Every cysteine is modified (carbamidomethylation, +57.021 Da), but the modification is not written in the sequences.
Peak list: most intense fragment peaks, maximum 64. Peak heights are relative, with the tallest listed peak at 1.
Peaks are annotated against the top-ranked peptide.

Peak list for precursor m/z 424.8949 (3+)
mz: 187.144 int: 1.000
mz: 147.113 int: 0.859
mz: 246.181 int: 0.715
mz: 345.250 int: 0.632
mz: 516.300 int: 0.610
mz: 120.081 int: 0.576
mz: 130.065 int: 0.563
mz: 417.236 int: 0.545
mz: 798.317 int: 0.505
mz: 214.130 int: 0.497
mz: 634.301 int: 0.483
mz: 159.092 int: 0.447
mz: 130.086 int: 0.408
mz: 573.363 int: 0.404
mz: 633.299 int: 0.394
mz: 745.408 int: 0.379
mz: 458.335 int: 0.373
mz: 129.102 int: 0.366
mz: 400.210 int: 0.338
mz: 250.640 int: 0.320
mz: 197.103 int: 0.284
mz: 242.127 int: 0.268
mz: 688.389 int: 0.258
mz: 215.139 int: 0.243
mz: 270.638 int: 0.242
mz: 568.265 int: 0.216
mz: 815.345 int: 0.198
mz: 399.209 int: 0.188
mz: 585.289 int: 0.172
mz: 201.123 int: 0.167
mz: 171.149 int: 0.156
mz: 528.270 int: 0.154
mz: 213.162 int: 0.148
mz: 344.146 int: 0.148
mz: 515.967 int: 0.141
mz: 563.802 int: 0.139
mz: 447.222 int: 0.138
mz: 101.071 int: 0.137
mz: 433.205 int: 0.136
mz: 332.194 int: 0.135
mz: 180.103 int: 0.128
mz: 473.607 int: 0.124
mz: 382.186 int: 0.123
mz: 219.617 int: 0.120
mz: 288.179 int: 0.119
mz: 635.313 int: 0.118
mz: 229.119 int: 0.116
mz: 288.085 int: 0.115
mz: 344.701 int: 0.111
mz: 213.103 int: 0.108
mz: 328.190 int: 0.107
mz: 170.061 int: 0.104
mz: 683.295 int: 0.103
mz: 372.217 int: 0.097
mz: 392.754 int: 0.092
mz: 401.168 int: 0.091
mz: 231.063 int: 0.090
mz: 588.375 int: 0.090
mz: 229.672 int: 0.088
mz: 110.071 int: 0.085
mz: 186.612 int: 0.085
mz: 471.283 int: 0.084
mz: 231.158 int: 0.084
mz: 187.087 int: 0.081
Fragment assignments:
y1 +K	147.113
y2 +V	246.181
y3 +V	345.250
y4 +I	458.335
y4 2+	229.672
y5 +D	573.363
y6 +N(deam)	688.389
y6 2+	344.701
y7 +G	745.408
b2 +GR	214.130
b3 +W	400.210
b4 +Q	528.270
b5 +G	585.289
b7 +N(deam)D	815.345
y1-H2O	129.102
y1-NH3	130.086
b2-NH3	197.103
b5-NH3	568.265
b6-NH3	683.295
b7-NH3	798.317
a3	372.217
internal DI-CO	201.123
internal IV	213.162
internal DI	229.119
internal N(deam)D	231.063
internal GN(deam)D	288.085
internal DIV	328.190
internal N(deam)DI	344.146
internal GN(deam)DI	401.168
Imm-Q	101.071
Imm-W	159.092
Top candidate: GRWQGN(deam)DIVVK
Reliability: high, 99%
Not ruled out: nothing close
Elemental formula: C56H89N17O17; Explained intensity: 53%; Bonds covered: 9 of 10; Taxon: Homo sapiens

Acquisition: Source organism: Homo sapiens. Protein digestion was performed with trypsin. Frag. method: HCD.